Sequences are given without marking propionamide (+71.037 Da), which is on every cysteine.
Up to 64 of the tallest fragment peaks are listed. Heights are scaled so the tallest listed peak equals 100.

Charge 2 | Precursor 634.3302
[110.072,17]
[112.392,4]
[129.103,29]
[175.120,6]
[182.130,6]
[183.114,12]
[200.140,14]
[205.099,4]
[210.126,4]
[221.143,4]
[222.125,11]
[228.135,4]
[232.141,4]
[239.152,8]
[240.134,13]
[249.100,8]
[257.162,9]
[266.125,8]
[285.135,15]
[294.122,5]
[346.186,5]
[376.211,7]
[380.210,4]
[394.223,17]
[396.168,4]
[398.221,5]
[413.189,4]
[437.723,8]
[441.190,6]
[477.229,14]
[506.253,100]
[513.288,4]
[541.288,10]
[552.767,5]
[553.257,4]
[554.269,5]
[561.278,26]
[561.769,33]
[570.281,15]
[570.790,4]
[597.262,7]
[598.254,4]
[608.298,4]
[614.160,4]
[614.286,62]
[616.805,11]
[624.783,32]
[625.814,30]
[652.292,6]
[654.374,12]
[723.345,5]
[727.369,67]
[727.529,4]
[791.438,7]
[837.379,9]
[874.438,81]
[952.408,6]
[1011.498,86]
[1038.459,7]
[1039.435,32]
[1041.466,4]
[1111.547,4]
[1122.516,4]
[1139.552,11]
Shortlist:
#1 KQHFIHMNGR, probability 0.99
Elemental formula: C55H86N20O13S; Theoretical neutral mass: 1266.6404 Da; Error: +4.3 ppm; Share of listed intensity explained: 68%; Bonds covered: 9 of 9; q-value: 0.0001; Source protein: Beta-ketoacyl-[acyl-carrier-protein] synthase III (fabH, A0A1M6ELZ2); Location: 214-223; Precursor neutral mass: 1266.646 Da; Order taken from the database: none
Annotation: 506.253 -> y8^2, 1011.498 -> y8, 874.438 -> y7, 727.369 -> y6, 614.286 -> y5, 561.769 -> y9-17^2, 625.814 -> precursor-17^2, 394.223 -> b3, 110.072 -> imm H, 285.135 -> int(HF), 570.281 -> y9^2, 477.229 -> y4, 240.134 -> b2-17, 654.374 -> b5, 1139.552 -> y9, 541.288 -> b4, 257.162 -> b2, 266.125 -> int(QH), 239.152 -> b2-18, 437.723 -> y7^2, 376.211 -> b3-18, 791.438 -> b6, 597.262 -> y5-17, 175.120 -> y1, 398.221 -> int(HFI), 346.186 -> y3, 232.141 -> y2

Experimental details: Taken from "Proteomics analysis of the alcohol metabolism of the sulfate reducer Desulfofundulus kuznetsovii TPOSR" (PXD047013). Sampled organism(s): Desulfofundulus sp. TPOSR. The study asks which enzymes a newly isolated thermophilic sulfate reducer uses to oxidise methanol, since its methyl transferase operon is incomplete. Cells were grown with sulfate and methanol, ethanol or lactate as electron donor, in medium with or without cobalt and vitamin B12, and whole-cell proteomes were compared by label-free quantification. Conditions of this sample: strain: TPOSR (DSM 110707); genome: GCF_011393055.1; material: cells; treatment: lactate (20 mM) as electron donor; time: mid-exponential phase. The protease used was trypsin. The instrument was Orbitrap Exploris 480, and the fragmentation method was HCD.